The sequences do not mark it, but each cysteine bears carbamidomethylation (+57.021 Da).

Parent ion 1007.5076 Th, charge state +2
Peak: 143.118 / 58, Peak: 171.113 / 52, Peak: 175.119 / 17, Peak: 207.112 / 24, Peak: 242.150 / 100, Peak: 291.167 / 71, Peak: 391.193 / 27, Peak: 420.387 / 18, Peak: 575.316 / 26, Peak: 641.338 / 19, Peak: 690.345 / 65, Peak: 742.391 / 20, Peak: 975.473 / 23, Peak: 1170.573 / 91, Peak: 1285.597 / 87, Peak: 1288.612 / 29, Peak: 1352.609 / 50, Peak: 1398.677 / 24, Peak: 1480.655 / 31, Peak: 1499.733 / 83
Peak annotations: y1 (175.119) | y3 (391.193) | y5 (641.338) | y6 (742.391) | y10 (1170.573) | y11 (1285.597) | y12 (1398.677) | y13 (1499.733)
What it could be: {"VTGGSITLDGEELTHLSER": "90%"}
Modifications: none; Chemical formula: C84H140N24O33; Monoisotopic mass: 2013.0015 Da; Error: -0.4 ppm; Bonds covered: 8 of 18; Residues whose order the peaks leave open: V1-I6, G10-L13, H15-L16, S17-E18
Another precursor seems to contribute: AVAYEGATM[Oxidation]EWVDGNIGSK (2+, m/z 1007.47): b2 (171.113) | b3 (242.150) | y3 (291.167) | y6 (575.316) | y7 (690.345) | y12 (1352.609)

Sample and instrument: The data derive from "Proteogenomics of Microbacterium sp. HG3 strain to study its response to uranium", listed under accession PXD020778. Sample species: Microbacterium sp. Experimental condition: strain: HG3. Protein cleavage by trypsin. Instrument used: Q Exactive HF.